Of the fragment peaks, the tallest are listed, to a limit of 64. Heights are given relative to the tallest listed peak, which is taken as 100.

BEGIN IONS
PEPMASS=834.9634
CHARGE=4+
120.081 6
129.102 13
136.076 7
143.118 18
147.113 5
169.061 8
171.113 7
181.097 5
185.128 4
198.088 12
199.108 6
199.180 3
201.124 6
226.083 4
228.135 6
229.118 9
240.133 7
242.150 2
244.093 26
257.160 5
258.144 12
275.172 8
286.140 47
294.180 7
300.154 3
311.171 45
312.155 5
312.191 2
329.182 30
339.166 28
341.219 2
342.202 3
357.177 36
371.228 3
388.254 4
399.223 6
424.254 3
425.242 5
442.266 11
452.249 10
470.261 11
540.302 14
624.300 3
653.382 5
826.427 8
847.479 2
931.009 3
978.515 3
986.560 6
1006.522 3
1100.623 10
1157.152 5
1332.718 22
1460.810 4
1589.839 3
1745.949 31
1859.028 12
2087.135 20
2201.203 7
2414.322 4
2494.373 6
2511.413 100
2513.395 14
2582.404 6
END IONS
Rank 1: EGGILGDLAPTLLDLLGVEKPKEMTGTSLIQK
ID confidence: confident
Mods: none | Mass error: -0.5 ppm | Bond coverage: 20 of 31 | Source protein: 2,3-bisphosphoglycerate-independent phosphoglycerate mutase (gpmI, P39773) | Precursor neutral mass: 3335.824 Da
Assigned peaks:
2511.41 y23
286.14 int LGD
357.18 b4
1745.95 y16
329.18 a4
339.17 b4-H2O
244.09 b3
1332.72 y12
2087.14 y19
143.12 int GI-CO
540.30 int PTLLD
129.10 y1-H2O
1859.03 y17
258.14 y2-NH3
470.26 b5
442.27 a5
452.25 b5-H2O
1100.62 y20^2
229.12 int DL
275.17 y2
169.06 b2-H2O
826.43 b9
171.11 int GI
294.18 int PTL-H2O
2582.40 y24
199.11 int PT
986.56 y18^2
201.12 int SL
2494.37 y23-NH3
399.22 int ILGD
228.14 int GGI
1157.15 y21^2
147.11 y1
181.10 int PT-H2O
257.16 y2-H2O
653.38 int PTLLDL
1460.81 y13
2414.32 y22
388.25 y3
185.13 int LA
226.08 b3-H2O
424.25 y8^2
300.15 int DLA
978.52 y9
624.30 b7-H2O
1589.84 y14
342.20 int LLD
1006.52 b11-H2O
371.23 y3-NH3
312.19 int PTL
341.22 int GGIL
242.15 int IQ
847.48 y8

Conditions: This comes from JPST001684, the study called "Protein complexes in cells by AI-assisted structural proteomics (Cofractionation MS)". Species of origin: Bacillus subtilis subsp. subtilis str. 168. Proteins were cut into peptides with trypsin. The spectra were recorded on Q Exactive.